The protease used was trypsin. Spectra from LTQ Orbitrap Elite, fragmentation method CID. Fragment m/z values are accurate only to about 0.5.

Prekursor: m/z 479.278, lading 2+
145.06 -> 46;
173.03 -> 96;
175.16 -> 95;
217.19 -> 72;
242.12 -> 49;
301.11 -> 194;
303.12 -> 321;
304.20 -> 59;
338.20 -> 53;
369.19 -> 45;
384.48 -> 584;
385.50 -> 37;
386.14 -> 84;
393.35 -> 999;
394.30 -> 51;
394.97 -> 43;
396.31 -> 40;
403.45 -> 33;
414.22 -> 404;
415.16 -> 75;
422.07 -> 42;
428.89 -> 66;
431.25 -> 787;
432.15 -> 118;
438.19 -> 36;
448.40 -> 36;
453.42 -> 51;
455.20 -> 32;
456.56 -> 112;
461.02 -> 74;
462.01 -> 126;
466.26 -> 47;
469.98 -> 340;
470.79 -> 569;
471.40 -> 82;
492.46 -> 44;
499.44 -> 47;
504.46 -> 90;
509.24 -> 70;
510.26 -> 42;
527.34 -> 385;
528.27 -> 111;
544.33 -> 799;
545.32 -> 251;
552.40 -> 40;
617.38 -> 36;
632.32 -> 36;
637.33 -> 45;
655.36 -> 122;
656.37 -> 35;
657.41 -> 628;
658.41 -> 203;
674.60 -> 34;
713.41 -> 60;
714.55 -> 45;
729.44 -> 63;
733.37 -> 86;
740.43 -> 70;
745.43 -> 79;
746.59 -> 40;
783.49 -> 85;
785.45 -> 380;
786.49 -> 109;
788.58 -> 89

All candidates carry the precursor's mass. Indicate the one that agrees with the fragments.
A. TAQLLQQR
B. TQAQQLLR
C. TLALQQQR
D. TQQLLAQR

A = TAQLLQQR.

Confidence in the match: 0.99
Annotation:
  175.16 y1
  303.12 y2
  431.25 y3
  544.33 y4
  657.41 y5
  785.45 y6
  393.35 y6^2+
  173.03 b2
  301.11 b3
  414.22 b4
  527.34 b5
  655.36 b6
  783.49 b7
  396.31 b4-H2O
  509.24 b5-H2O
  637.33 b6-H2O
  145.06 a2
  469.98 precursor-H2O^2+
  415.16 b4 13C
  432.15 y3 13C
  528.27 b5 13C
  545.32 y4 13C
  656.37 b6 13C
  658.41 y5 13C
  786.49 y6 13C